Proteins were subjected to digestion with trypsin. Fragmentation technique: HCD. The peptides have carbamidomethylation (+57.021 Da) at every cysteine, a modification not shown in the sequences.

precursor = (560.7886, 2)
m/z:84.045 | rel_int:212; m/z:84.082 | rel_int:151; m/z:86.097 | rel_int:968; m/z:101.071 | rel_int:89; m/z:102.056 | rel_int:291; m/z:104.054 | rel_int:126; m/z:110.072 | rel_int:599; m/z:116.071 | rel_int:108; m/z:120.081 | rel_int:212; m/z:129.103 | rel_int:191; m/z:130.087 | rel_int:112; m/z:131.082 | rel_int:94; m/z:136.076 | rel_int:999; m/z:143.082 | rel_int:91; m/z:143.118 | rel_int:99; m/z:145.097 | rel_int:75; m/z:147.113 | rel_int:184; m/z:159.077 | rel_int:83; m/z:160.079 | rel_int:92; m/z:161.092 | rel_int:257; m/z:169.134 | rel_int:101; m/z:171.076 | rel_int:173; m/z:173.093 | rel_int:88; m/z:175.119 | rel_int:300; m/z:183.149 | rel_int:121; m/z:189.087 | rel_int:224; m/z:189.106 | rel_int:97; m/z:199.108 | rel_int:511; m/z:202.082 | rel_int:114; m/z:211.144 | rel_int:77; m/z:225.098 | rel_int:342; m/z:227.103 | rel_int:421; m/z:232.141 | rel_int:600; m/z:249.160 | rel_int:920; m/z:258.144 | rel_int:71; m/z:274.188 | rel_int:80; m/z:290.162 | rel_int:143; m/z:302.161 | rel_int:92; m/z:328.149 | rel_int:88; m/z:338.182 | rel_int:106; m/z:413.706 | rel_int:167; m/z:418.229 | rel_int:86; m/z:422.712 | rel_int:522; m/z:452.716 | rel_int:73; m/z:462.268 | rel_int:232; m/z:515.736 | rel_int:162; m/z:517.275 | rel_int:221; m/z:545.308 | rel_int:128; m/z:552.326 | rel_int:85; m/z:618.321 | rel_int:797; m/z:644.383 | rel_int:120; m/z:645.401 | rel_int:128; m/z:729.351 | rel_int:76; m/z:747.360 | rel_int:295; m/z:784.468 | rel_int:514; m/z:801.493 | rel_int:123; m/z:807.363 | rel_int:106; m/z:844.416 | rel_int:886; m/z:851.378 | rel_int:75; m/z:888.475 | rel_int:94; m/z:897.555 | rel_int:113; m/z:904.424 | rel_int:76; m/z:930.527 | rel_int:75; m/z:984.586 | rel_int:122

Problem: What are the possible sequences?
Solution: YIPETGIDGR (very strong)

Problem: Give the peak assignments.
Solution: imm(E-H2O) = 84.045, imm(L/I) = 86.097, imm(E) = 102.056, internal TG-CO = 131.082, imm(Y) = 136.076, internal TG = 159.077, y1+ = 175.119, internal IP-CO = 183.149, internal PE-CO = 199.108, internal IP = 211.144, internal PE = 227.103, y2+ = 232.141, a2+ = 249.160, internal PET = 328.149, y8-H2O++ = 413.706, y8++ = 422.712, y5+ = 517.275, y6+ = 618.321, y7-H2O+ = 729.351, y7+ = 747.360, y8+ = 844.416

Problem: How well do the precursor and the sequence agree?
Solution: Calculation gives m/z 560.7853, hence an error of +5.9 ppm.